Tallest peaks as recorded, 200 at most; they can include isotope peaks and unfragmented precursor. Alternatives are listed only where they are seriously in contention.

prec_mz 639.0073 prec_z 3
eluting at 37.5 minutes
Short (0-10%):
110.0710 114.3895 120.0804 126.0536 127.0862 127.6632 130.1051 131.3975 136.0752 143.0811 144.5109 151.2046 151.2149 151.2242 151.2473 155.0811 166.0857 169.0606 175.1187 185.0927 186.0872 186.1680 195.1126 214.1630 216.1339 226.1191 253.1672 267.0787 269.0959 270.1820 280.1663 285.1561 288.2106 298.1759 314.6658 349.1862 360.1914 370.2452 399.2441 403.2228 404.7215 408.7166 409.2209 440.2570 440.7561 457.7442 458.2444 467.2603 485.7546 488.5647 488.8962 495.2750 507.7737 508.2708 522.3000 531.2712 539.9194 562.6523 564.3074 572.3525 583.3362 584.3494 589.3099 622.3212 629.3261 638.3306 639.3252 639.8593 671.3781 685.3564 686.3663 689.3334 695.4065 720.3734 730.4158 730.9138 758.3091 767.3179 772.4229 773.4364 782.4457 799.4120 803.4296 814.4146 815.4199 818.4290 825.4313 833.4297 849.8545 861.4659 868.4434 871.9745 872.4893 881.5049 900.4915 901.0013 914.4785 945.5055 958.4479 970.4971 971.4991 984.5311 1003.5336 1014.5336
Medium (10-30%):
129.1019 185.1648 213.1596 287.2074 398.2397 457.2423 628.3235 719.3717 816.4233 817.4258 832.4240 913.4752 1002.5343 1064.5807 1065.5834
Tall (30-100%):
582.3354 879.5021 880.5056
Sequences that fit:
#1 AATKQAGGFLGPPPPSGKFS (0.90)
Modified residues: none; Elemental formula: C88H135N23O25; Theoretical neutral mass: 1913.9999 Da; Precursor mass error: +0.1 ppm; Backbone bonds with an ion: 8 of 19; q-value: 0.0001; Protein: Calcium load-activated calcium channel (TMCO1, Q9UM00); Organism: Homo sapiens; Measured neutral mass: 1914.000 Da
Fragment annotation: 622.3212 (y6) | 719.3717 (y7 +P) | 360.1914 (y7 2+) | 816.4233 (y8 +P) | 408.7166 (y8 2+) | 913.4752 (y9 +P) | 457.2423 (y9 2+) | 970.4971 (y10 +G) | 485.7546 (y10 2+) | 143.0811 (b2 +AA) | 685.3564 (b8) | 832.4240 (b9 +F) | 945.5055 (b10 +L) | 1002.5343 (b11 +G) | 226.1191 (b3-H2O) | 814.4146 (b9-H2O) | 984.5311 (b11-H2O) | 216.1339 (a3) | 186.0872 (int(AGG)) | 349.1862 (int(GPPP)) | 467.2603 (int(PPSGK)) | 120.0804 (Imm-F) | 409.2209 (y8 2+ M+1) | 457.7442 (y9 2+ M+1) | 458.2444 (y9 2+ M+2) | 686.3663 (b8 M+1) | 720.3734 (y7 M+1) | 815.4199 (b9-H2O M+1) | 817.4258 (y8 M+1) | 818.4290 (y8 M+2) | 833.4297 (b9 M+1) | 914.4785 (y9 M+1) | 971.4991 (y10 M+1) | 1003.5336 (b11 M+1)

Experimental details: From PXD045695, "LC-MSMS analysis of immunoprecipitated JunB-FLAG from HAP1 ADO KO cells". Derived from Homo sapiens. The study asks whether N-terminal cysteine proteins are acetylated by NatA or oxidised by the oxygen-sensing enzyme ADO. Here, FLAG-tagged JunB was immunoprecipitated from ADO knockout HAP1 cells treated with control siRNA or siRNA against NAA10 or NAA20, with two biological replicates each. The JunB N-terminal acetylation status was then determined by LC-MS/MS. Recorded for this sample: strain: HAP1; material: cells; genotype: ADO knockout, transfected with JUNB-FLAG plasmid; health: chronic myelogenous leukemia derived cell line; treatment: non-targeting control siRNA; dose: 25 nM siRNA; medium: IMDM; extract: JUNB-FLAG immunoprecipitation (Flag-Trap), Arg-C digest. Acquisition: HCD on Orbitrap Eclipse.